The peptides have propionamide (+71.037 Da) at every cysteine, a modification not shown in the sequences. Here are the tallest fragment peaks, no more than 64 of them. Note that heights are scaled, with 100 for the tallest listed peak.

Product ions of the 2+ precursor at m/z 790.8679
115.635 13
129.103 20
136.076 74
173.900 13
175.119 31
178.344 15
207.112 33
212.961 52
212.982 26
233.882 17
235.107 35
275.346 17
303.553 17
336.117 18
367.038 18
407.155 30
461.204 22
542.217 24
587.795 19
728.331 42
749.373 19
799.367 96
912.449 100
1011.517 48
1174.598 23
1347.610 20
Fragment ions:
y1	175.119
y6	728.331
y7	799.367
y8	912.449
y9	1011.517
y10++	587.795
b2	235.107
b4	407.155
a2	207.112
GDY internal	336.117
immonium Y	136.076
Peptide call: YAGDYVLASHEAER
Match probability: 0.99
Modified residues: none; Elemental formula: C69H101N19O24; Share of listed intensity explained: 63%; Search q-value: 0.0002; Protein: SDPR protein (CAVIN2, Q17QZ6); Order taken from the database: Y1-A2, G3-D4, S9-E13

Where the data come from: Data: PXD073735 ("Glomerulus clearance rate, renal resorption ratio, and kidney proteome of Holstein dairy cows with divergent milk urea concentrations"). The sample material stems from Bos taurus. The peptides result from digestion with trypsin. Run on Q Exactive HF.